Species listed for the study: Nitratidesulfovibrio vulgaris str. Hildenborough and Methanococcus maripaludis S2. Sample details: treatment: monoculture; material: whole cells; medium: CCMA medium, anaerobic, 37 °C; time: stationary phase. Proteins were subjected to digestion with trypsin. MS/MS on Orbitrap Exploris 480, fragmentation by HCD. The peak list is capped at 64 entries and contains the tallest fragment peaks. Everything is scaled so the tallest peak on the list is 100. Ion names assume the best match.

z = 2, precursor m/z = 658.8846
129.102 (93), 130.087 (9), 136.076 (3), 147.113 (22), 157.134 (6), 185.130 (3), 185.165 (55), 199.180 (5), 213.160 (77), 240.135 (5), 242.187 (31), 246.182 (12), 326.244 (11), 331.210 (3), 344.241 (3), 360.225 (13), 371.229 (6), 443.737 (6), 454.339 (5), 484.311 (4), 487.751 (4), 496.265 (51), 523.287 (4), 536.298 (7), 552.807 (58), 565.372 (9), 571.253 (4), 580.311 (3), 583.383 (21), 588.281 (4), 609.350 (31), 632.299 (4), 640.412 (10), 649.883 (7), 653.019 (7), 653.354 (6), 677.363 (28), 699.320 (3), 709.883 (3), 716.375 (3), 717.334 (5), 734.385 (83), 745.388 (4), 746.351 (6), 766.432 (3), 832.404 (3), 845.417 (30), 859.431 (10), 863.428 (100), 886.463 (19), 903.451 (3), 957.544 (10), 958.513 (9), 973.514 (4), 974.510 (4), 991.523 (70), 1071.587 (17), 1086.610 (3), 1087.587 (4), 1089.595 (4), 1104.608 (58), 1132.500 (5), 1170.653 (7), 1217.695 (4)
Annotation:
m/z 147.113: y1
m/z 246.182: y2
m/z 360.225: y3
m/z 523.287: y4
m/z 580.311: y5
m/z 677.363: y6
m/z 734.385: y7
m/z 863.428: y8
m/z 991.523: y9
m/z 496.265: y9++
m/z 1104.608: y10
m/z 552.807: y10++
m/z 1217.695: y11
m/z 609.350: y11++
m/z 213.160: b2
m/z 326.244: b3
m/z 454.339: b4
m/z 583.383: b5
m/z 957.544: b9
m/z 1071.587: b10
m/z 536.298: b10++
m/z 1170.653: b11
m/z 129.102: y1-H2O
m/z 130.087: y1-NH3
m/z 845.417: y8-H2O
m/z 973.514: y9-H2O
m/z 487.751: y9-NH3++
m/z 1087.587: y10-NH3
m/z 565.372: b5-H2O
m/z 185.165: a2
m/z 649.883: prec-H2O++
m/z 242.187: int. LK
m/z 371.229: int. LKE
m/z 484.311: int. LLKE
m/z 136.076: imm Y
m/z 974.510: y9-H2O isotope
Call: VLLKEGPGYNVK
Assignment confidence: firm, 99%
Mods: none; Error: +3.5 ppm; Explained intensity: 86%; Backbone bonds with an ion: 11 of 11; Protein match: Small ribosomal subunit protein eS6 (rps6e, Q6LXY7); Position in protein: 71-82; Protein's organism: Methanococcus maripaludis; Order not shown by the fragments: none